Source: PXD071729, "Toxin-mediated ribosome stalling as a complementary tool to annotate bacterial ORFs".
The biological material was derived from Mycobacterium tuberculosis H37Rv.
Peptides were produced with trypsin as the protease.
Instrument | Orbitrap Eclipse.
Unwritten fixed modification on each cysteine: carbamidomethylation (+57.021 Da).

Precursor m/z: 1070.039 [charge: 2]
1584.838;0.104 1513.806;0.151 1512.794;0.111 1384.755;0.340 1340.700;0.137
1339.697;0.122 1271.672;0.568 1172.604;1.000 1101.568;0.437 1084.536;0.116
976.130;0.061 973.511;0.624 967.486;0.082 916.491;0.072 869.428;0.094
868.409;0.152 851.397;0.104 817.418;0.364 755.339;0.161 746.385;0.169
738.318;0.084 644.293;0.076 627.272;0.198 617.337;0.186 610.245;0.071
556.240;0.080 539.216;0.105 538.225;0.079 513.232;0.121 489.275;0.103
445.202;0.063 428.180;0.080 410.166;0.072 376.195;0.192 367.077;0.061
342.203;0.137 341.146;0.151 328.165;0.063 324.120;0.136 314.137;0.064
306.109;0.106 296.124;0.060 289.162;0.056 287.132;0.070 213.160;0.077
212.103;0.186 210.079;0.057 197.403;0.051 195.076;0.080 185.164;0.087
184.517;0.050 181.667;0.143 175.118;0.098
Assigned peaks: 175.118 y1+ +R, 289.162 y2+ +N, 376.195 y3+ +S, 489.275 y4+ +L, 617.337 y5+ +Q, 746.385 y6+ +E, 817.418 y7+ +A, 916.491 y8+ +V, 973.511 y9+ +G, 1101.568 y10+ +Q, 1172.604 y11+ +A, 1271.672 y12+ +V, 1384.755 y13+ +L, 1512.794 y14+ +Q, 212.103 b2+ +NP, 341.146 b3+ +E, 428.180 b4+ +S, 556.240 b5+ +Q, 627.272 b6+ +A, 755.339 b7+ +Q, 868.409 b8+ +L, 967.486 b9+ +V, 1084.536 y10-NH3+, 195.076 b2-NH3+, 324.120 b3-NH3+, 410.166 b4-H2O+, 538.225 b5-H2O+, 539.216 b5-NH3+, 610.245 b6-NH3+, 738.318 b7-NH3+, 851.397 b8-NH3+, 185.164 int. LV-CO, 213.160 int. LV, 296.124 int. PES-H2O, 314.137 int. PES, 513.232 int. PESQA, 1513.806 y14+ isotope
Shortlist:
1. NPESQAQLVAQGVAEQLSNR: 0.99
Elemental formula: C88H147N29O33
Monoisotopic mass: 2138.0716 Da
Bond coverage: 18 of 19
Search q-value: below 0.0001
Protein match: Small ribosomal subunit protein uS3 (rpsC, P9WH37)
Position in protein: 107-126
Taxon: Mycobacterium tuberculosis